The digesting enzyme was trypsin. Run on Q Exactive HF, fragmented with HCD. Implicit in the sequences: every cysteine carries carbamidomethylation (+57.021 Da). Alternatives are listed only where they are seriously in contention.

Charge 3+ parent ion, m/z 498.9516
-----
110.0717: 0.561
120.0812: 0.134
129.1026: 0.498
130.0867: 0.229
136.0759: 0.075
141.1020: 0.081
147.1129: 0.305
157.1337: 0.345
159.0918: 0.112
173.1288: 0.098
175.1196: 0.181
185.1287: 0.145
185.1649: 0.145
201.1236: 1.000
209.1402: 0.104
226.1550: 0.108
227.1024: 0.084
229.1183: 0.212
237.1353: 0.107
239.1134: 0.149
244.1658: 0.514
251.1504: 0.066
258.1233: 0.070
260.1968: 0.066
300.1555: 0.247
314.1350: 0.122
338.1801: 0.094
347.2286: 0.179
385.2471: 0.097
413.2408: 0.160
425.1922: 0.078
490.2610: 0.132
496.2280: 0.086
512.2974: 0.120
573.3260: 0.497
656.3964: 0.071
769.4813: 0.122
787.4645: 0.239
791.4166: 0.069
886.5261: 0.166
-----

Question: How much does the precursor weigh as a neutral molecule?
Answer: The expression (m/z − 1.00728) × 3 evaluates to 1493.833 Da.

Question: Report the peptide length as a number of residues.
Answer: Residue count: 13.

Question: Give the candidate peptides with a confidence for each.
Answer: IAWTHVTIPESLK
Posterior probability: 0.99
Other candidates: none

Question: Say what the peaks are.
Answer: 147.1129 y1 | 260.1968 y2 | 347.2286 y3 | 573.3260 y5 | 787.4645 y7 | 886.5261 y8 | 512.2974 y9(2+) | 185.1287 b2 | 129.1026 y1-18 | 130.0867 y1-17 | 791.4166 b7-18 | 157.1337 a2 | 314.1350 int PES | 338.1801 int THV | 425.1922 int WTH | 496.2280 int AWTH | 110.0717 immonium H | 159.0918 immonium W

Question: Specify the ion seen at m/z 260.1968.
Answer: At m/z 260.1968: y2, corresponding to the last 2 residues (LK), charge 1+.

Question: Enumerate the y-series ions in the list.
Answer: y1, y2, y3, y5, y7, y8 and y9.

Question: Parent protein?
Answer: Toll interacting protein (TOLLIP, A0ABI7W756), residues 131 to 143.

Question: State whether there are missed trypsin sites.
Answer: Zero.